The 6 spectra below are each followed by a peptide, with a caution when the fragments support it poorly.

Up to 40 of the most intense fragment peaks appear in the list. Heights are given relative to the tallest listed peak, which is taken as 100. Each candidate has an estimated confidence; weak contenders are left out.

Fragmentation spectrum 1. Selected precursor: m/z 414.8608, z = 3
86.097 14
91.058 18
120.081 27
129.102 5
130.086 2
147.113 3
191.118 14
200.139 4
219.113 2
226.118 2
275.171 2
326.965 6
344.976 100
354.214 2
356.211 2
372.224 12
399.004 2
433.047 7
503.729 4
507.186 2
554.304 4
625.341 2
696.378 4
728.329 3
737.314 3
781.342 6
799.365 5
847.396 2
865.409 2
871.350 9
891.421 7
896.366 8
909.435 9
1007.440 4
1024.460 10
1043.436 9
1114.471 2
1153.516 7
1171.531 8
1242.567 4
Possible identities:
  AFDTGLIDPGAK with a calcium ion in place of two protons (+37.947 Da); the site is not settled (0.90)
Fragment annotation:
86.097 14 imm. L/I
91.058 18 ?
120.081 27 imm. F
129.102 5 y1-H2O
130.086 2 y1-NH3
147.113 3 y1
191.118 14 a2
200.139 4 y2-H2O
219.113 2 b2
226.118 2 internal PGA
275.171 2 y3
326.965 6 ?
344.976 100 ?
354.214 2 y4-H2O
356.211 2 ?
372.224 12 y4
399.004 2 ?
433.047 7 ?
503.729 4 y10-H2O²⁺
507.186 2 y5-H2O
554.304 4 ?
625.341 2 ?
696.378 4 ?
728.329 3 ?
737.314 3 ?
781.342 6 ?
799.365 5 ?
847.396 2 ?
865.409 2 ?
871.350 9 b8
891.421 7 y9-H2O
896.366 8 ?
909.435 9 y9
1007.440 4 y10-NH3
1024.460 10 y10
1043.436 9 ?
1114.471 2 ?
1153.516 7 y11-H2O
1171.531 8 y11
1242.567 4 precursor

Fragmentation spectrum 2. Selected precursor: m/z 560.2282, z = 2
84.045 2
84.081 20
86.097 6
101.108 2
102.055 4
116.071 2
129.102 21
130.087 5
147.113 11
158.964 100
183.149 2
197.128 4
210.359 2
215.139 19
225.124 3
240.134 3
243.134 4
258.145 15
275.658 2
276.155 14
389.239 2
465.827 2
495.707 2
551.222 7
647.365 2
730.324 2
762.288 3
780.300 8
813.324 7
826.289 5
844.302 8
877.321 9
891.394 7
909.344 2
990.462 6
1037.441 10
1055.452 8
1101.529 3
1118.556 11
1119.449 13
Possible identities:
  ELTDTM[Oxidation]DEK with a sodium ion in place of a proton (+21.982 Da) (unlocalised) (0.90)
Fragment annotation:
84.045 2 imm. E-H2O
84.081 20 imm. K-NH3
86.097 6 imm. L/I
101.108 2 imm. K
102.055 4 a1
116.071 2 ?
129.102 21 y1-H2O
130.087 5 y1-NH3
147.113 11 y1
158.964 100 ?
183.149 2 ?
197.128 4 ?
210.359 2 ?
215.139 19 a2
225.124 3 b2-H2O
240.134 3 ?
243.134 4 b2
258.145 15 y2-H2O
275.658 2 ?
276.155 14 y2
389.239 2 ?
465.827 2 ?
495.707 2 y8²⁺
551.222 7 precursor-H2O²⁺
647.365 2 ?
730.324 2 ?
762.288 3 ?
780.300 8 b7-CH4SO
813.324 7 y7-CH4SO
826.289 5 b7-H2O
844.302 8 b7
877.321 9 y7
891.394 7 ?
909.344 2 b8-CH4SO
990.462 6 ?
1037.441 10 ?
1055.452 8 ?
1101.529 3 ?
1118.556 11 ?
1119.449 13 precursor

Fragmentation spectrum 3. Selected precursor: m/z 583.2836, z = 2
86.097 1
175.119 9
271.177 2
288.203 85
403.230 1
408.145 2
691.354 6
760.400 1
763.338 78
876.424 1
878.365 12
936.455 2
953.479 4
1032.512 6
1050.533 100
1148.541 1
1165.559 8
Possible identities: no peptide assigned

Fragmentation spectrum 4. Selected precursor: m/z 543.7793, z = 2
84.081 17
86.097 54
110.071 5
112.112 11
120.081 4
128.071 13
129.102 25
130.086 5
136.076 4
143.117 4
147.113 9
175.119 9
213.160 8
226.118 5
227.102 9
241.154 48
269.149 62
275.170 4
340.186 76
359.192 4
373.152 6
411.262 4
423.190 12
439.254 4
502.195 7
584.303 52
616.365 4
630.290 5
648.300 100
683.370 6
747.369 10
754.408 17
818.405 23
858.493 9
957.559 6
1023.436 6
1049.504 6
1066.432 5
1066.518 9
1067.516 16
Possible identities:
  [Delta:H(2)C(2)]-IEAVPQM[Oxidation]EK (0.85)
  something else (0.15)
Mods: an acetaldehyde adduct on the N-terminus and oxidation on M7 | Bonds covered: 5 of 8
Fragment annotation:
84.081 17 imm. K-NH3
86.097 54 imm. L/I
110.071 5 ?
112.112 11 a1
120.081 4 ?
128.071 13 ?
129.102 25 y1-H2O
130.086 5 y1-NH3
136.076 4 ?
143.117 4 ?
147.113 9 y1
175.119 9 ?
213.160 8 ?
226.118 5 internal PQ
227.102 9 ?
241.154 48 a2
269.149 62 b2
275.170 4 ?
340.186 76 b3
359.192 4 y3-CH4SO
373.152 6 internal PQM[Oxidation]
411.262 4 a4
423.190 12 y3
439.254 4 b4
502.195 7 internal PQM[Oxidation]E
584.303 52 y5-CH4SO
616.365 4 ?
630.290 5 y5-H2O
648.300 100 y5
683.370 6 y6-CH4SO
747.369 10 y6
754.408 17 y7-CH4SO
818.405 23 y7
858.493 9 ?
957.559 6 ?
1023.436 6 ?
1049.504 6 ?
1066.432 5 ?
1066.518 9 ?
1067.516 16 ?

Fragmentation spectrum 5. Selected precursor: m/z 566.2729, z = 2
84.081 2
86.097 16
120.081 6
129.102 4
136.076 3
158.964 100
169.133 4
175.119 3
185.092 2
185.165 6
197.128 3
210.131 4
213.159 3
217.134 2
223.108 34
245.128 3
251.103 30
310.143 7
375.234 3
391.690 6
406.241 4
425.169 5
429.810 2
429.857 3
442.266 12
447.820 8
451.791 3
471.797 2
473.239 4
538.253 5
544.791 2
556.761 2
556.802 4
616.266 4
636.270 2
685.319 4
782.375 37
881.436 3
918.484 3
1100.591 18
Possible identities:
  SYVPFLDM[Dioxidation]K (0.90)
Mods: dioxidation on M8 | Bonds covered: 6 of 8
Fragment annotation:
84.081 2 imm. K-NH3
86.097 16 imm. L/I
120.081 6 imm. F
129.102 4 y1-H2O
136.076 3 imm. Y
158.964 100 ?
169.133 4 internal VP-CO
175.119 3 ?
185.092 2 ?
185.165 6 ?
197.128 3 internal VP
210.131 4 ?
213.159 3 ?
217.134 2 internal PF-CO
223.108 34 a2
245.128 3 internal PF
251.103 30 b2
310.143 7 y2
375.234 3 ?
391.690 6 y6²⁺
406.241 4 ?
425.169 5 y3
429.810 2 ?
429.857 3 ?
442.266 12 ?
447.820 8 ?
451.791 3 ?
471.797 2 ?
473.239 4 internal PFLD
538.253 5 y4
544.791 2 ?
556.761 2 ?
556.802 4 ?
616.266 4 ?
636.270 2 internal PFLDM[Dioxidation]
685.319 4 y5
782.375 37 y6
881.436 3 y7
918.484 3 ?
1100.591 18 ?

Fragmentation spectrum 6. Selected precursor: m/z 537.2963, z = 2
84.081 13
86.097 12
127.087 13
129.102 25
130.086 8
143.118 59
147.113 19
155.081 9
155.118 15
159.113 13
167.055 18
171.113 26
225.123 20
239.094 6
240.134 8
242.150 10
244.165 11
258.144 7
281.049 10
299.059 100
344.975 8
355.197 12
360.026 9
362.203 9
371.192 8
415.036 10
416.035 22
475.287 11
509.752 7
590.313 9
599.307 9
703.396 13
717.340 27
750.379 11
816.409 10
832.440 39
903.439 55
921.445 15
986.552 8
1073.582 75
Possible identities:
  [Delta:H(2)C(2)]-SKEIDISGAK (0.60)
  something else (0.40)
Fragment annotation:
84.081 13 imm. K-NH3
86.097 12 imm. L/I
127.087 13 ?
129.102 25 y1-H2O
130.086 8 y1-NH3
143.118 59 ?
147.113 19 y1
155.081 9 ?
155.118 15 ?
159.113 13 ?
167.055 18 ?
171.113 26 ?
225.123 20 b2-NH3
239.094 6 ?
240.134 8 ?
242.150 10 b2
244.165 11 ?
258.144 7 y3-NH3
281.049 10 ?
299.059 100 ?
344.975 8 ?
355.197 12 ?
360.026 9 ?
362.203 9 y4
371.192 8 b3
415.036 10 ?
416.035 22 ?
475.287 11 y5
509.752 7 ?
590.313 9 y6
599.307 9 b5
703.396 13 y7
717.340 27 ?
750.379 11 ?
816.409 10 ?
832.440 39 y8
903.439 55 ?
921.445 15 ?
986.552 8 ?
1073.582 75 precursor

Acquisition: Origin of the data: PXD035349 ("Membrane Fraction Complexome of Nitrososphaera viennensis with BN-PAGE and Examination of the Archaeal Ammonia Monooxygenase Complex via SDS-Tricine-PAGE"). The sample under study is from Nitrososphaera viennensis EN76. Digested with trypsin. Instrument | Q Exactive HF. Fragment m/z values are singly charged equivalents where a charge could be assigned, and as recorded otherwise.